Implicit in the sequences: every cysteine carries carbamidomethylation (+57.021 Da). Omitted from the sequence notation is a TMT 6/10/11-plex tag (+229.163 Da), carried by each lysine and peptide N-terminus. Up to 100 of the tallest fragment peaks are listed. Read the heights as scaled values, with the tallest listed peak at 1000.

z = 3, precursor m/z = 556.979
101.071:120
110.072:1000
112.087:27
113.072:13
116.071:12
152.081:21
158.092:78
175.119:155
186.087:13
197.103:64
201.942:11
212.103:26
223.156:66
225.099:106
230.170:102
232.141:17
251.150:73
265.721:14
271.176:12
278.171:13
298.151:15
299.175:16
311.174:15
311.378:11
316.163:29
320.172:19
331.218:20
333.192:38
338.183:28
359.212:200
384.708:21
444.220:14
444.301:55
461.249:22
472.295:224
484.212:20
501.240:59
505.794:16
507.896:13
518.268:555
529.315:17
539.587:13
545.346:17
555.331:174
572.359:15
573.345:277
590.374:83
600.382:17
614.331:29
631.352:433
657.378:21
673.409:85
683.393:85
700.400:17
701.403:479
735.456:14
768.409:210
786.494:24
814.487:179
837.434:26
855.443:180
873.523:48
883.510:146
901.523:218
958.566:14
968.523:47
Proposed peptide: EITQLSHLGQGTR (confidence 99%)
Mods: only the fixed ones
Molecular formula: C68[13C]4H122N21[15N]O23
Calculated mass: 1667.9158 Da
Protein's organism: Homo sapiens
Precursor neutral mass: 1667.915 Da
Peak labels:
- 175.119: y1
- 333.192: y3
- 461.249: y4
- 518.268: y5
- 631.352: y6
- 768.409: y7
- 384.708: y7 2+
- 855.443: y8
- 968.523: y9
- 359.212: b1
- 472.295: b2
- 573.345: b3
- 701.403: b4
- 814.487: b5
- 901.523: b6
- 158.092: y1-NH3
- 316.163: y3-NH3
- 444.220: y4-NH3
- 501.240: y5-NH3
- 614.331: y6-NH3
- 837.434: y8-H2O
- 555.331: b3-H2O
- 683.393: b4-H2O
- 883.510: b6-H2O
- 331.218: a1
- 444.301: a2
- 545.346: a3
- 673.409: a4
- 786.494: a5
- 873.523: a6
- 186.087: internal GQ
- 197.103: internal SH-CO
- 223.156: internal HL-CO
- 225.099: internal SH
- 251.150: internal HL
- 320.172: internal LSH-H2O
- 338.183: internal LSH
- 101.071: Imm-Q
- 110.072: Imm-H
- 112.087: Imm-R-NH3
- 230.170: intact tag

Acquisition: Species of origin: Homo sapiens. Sample details: material: lysate mix of HEK293, K-562, HepG2 cells and placenta; method: kinobeads pull-down, TMT labelled. The proteins were cleaved with trypsin.